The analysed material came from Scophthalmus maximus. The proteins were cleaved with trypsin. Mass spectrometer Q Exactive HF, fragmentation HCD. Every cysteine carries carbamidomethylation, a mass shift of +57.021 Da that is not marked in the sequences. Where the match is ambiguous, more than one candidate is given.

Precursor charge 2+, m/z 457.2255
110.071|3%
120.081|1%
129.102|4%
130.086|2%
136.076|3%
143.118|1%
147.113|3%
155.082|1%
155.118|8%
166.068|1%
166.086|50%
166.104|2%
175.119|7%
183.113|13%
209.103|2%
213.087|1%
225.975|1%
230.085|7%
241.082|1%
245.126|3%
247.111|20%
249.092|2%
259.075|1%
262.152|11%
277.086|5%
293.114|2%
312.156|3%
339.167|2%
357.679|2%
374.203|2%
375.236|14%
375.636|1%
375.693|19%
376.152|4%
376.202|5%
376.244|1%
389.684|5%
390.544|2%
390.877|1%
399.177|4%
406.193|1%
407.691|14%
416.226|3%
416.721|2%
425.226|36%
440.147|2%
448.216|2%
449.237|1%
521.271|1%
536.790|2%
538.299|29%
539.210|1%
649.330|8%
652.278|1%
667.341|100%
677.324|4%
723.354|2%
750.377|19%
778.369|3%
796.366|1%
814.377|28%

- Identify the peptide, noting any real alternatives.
  VM(ox)EYISR [0.99]

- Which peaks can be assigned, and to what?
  [(667.341, "y_5"), (425.226, "precursor-CH4SO^2"), (538.299, "y_4"), (814.377, "y_6"), (247.111, "b_2"), (750.377, "y_6-CH4SO"), (375.693, "y_6-CH4SO^2"), (407.691, "y_6^2"), (375.236, "y_3"), (183.113, "b_2-CH4SO"), (262.152, "y_2"), (649.330, "y_5-H2O"), (175.119, "y_1"), (277.086, "internal M(ox)E"), (399.177, "y_6-NH3^2"), (376.152, "b_3"), (136.076, "imm(Y)"), (312.156, "b_3-CH4SO"), (245.126, "y_2-NH3"), (440.147, "internal M(ox)EY"), (293.114, "internal EY"), (249.092, "internal M(ox)E-CO"), (259.075, "internal M(ox)E-H2O"), (521.271, "y_4-NH3"), (796.366, "y_6-H2O")]